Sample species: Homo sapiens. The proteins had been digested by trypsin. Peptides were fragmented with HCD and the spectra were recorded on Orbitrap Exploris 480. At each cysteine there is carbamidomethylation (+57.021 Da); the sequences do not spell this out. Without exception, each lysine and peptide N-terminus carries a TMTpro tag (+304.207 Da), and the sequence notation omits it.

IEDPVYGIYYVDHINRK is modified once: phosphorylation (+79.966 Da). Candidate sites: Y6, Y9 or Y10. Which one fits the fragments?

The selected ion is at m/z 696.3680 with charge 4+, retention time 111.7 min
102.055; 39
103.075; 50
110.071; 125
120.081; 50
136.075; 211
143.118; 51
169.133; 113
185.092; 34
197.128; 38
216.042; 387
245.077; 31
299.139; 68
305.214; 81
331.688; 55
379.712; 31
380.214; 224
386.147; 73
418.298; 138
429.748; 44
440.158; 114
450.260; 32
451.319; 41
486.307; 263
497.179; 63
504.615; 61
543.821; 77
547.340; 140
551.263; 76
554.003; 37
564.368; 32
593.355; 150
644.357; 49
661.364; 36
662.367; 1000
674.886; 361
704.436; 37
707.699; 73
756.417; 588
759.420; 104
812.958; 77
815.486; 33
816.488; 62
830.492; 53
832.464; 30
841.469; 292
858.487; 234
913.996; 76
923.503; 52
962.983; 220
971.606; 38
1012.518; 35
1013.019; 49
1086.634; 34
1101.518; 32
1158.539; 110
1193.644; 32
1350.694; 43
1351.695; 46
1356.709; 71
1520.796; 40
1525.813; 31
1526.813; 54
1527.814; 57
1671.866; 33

Compatible with y9(2+) at 756.417, y11(2+) at 841.469 and b7 at 1158.539: Y6. Not compatible: Y9. Supporting ion data: y8(2+) at 674.886, y9(2+) at 756.417 and y11(2+) at 841.469. Fit: Y6, not Y10. Site: Y6. Peptide: IEDPVY[Phospho]GIYYVDHINRK.

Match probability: 0.99
Fragment ions: 102.06 [E immonium]; 110.07 [H immonium]; 136.08 [Y immonium]; 169.13 [int(PV-CO)]; 197.13 [int(PV)]; 216.04 [Y(ph) immonium]; 245.08 [int(ED)]; 305.21 [whole tag]; 418.30 [b1]; 440.16 [int(PVY[Phospho])]; 450.26 [y8(3+)]; 451.32 [y1]; 486.31 [y5(2+)]; 497.18 [int(PVY[Phospho]G)]; 504.62 [y9(3+)]; 543.82 [y6(2+)]; 547.34 [b2]; 593.36 [y7(2+)]; 644.36 [b3-H2O]; 662.37 [b3]; 674.89 [y8(2+)]; 704.44 [y3-NH3]; 707.70 [y14(3+)]; 756.42 [y9(2+)]; 759.42 [b4]; 812.96 [y10(2+)]; 830.49 [a5]; 832.46 [y11-H2O(2+)]; 841.47 [y11(2+)]; 858.49 [b5]; 962.98 [y12(2+)]; 971.61 [y5]; 1012.52 [y13(2+)]; 1013.02 [y13(2+) isotope]; 1086.63 [y6]; 1101.52 [b6]; 1158.54 [b7]